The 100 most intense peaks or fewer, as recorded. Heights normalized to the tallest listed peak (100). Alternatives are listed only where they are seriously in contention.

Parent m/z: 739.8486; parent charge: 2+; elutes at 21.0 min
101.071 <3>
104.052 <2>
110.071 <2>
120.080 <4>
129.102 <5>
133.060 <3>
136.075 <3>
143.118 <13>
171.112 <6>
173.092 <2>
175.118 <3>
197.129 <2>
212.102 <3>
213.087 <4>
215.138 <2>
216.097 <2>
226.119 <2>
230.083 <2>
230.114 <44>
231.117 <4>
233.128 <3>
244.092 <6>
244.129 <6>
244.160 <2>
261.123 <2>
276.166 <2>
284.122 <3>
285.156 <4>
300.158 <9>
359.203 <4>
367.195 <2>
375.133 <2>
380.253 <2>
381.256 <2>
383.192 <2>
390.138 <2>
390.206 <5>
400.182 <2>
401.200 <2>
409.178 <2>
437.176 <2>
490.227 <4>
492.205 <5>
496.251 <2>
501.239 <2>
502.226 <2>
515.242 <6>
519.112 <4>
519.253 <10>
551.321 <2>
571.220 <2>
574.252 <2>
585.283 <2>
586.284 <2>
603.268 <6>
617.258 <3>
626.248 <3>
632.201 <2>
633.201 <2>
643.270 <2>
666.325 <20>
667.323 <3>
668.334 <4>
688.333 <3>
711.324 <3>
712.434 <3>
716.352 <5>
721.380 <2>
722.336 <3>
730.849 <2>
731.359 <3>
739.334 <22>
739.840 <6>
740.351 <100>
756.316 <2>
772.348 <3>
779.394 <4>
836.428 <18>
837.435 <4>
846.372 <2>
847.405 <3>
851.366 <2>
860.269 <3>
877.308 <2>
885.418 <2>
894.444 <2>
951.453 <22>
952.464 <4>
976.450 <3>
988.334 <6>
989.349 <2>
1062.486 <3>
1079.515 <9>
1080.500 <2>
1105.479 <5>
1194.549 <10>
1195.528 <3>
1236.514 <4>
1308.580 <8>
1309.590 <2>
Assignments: {"175.118": "y1", "276.166": "y2", "390.206": "y3", "519.253": "y4", "666.325": "y5", "779.394": "y6", "836.428": "y7", "951.453": "y8", "1079.515": "y9", "1194.549": "y10", "1308.580": "y11", "711.324": "y12++", "171.112": "b2", "285.156": "b3", "400.182": "b4", "643.270": "b6", "501.239": "y4-H2O", "502.226": "y4-NH3", "1062.486": "y9-NH3", "626.248": "b6-NH3", "143.118": "a2", "730.849": "prec-H2O++", "492.205": "internal-FENT", "101.071": "immonium Q", "120.080": "immonium F", "667.323": "y5 13C", "837.435": "y7 13C", "952.464": "y8 13C", "1309.590": "y11 13C"}
Sequence: GINDQDGIFENTR
ID confidence: 99%
PTMs: none
Monoisotopic mass: 1477.6797 Da
Intensity explained: 33%
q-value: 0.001
From protein: DUF7744 domain-containing protein (SAMN02745219_00714, A0A1M6CPV5)
Protein positions: 641-653
Measured neutral mass: 1477.683 Da

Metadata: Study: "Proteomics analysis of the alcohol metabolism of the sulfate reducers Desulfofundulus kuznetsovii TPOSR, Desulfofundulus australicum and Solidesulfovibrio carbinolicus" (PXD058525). Recorded for this sample: organism: Desulfofundulus kuznetsovii; strain: TPOSR; material: cells; genotype: wild type; treatment: electron donor: butanol; dose: 5 mM; medium: sulfate basal medium with cobalt and vitamin B12; time: mid-exponential phase; setting: 55 °C. The protein sample was treated with trypsin for digestion. MS2 spectra: HCD, acquired on Orbitrap Exploris 480.